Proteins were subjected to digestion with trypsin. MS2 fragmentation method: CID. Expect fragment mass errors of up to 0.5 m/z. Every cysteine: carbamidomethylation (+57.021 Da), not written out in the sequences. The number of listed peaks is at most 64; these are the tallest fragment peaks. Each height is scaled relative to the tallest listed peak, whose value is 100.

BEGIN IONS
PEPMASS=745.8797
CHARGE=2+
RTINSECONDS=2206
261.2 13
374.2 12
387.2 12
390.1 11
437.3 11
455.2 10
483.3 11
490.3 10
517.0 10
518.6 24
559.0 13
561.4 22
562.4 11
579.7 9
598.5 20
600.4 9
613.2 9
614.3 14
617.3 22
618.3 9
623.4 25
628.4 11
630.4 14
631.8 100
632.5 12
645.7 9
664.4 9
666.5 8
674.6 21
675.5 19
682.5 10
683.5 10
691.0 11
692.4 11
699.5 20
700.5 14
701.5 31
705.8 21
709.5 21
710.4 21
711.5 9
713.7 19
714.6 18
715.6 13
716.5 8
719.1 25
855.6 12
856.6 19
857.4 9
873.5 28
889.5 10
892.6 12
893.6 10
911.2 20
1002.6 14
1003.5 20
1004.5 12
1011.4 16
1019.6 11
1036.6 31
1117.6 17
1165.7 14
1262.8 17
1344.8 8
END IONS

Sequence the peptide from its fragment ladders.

The neutral mass is 1489.745 Da for the 2+ precursor at m/z 745.8797.

y-ion ladder, read starting at the C-terminus, from H2O plus a proton (19.018):
y2 261.2: +242.2 = possibly E + L/I, or K/Q + N (order not shown)
y3 374.2: +113.0 = L/I
y5 617.3: +243.1 = possibly D + K/Q, or E + N, or G + W, or R + S (order not shown)
y7 873.5: +256.2 = perhaps K/Q + K/Q
y8 1036.6: +163.1 = Y
y9 1165.7: +129.1 = E
y10 1262.8: +97.1 = P
The gap from the last y ion to the whole peptide (MH+) is 228.0, which corresponds to possibly D + L/I, or E + V, or M + P, or N + N (order not shown)

b fragments, read from the N-terminus, starting with one proton (1.007):
b ion 455.2: +454.2 = residues not identified by this step
b ion 1117.6: +662.4 = residues not identified by this step
b ion 1344.8: +227.2 = possibly A + R, or K/Q + V, or L/I + N (order not shown)
How far from the last b ion to MH+ minus water? 127.9 = K/Q

From b 1344.8, y 261.2 and the neutral mass: 114.2 = N

From these steps alone: {228.0}PEY{256.2}{243.1}LN(K/Q). Leu and Ile weigh the same, so both are written L.

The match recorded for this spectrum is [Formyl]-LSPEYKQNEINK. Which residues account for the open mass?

[Formyl]-LS weighs 228.111, for the gap of 228.0.
KQ weighs 256.154, for the gap of 256.2.
NE weighs 243.086, for the gap of 243.1.
The whole peptide comes to 1489.741 Da, against 1489.745 measured.

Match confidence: probable, 85%
Fragment annotation:
261.2 y2
374.2 y3
437.3 b4-H2O or y7++
455.2 b4
600.4 b5-H2O or y5-NH3
617.3 y5
631.8 y10++
856.6 b7-H2O or y7-NH3
873.5 y7
1019.6 y8-NH3
1036.6 y8
1117.6 b9
1165.7 y9
1262.8 y10
1344.8 b11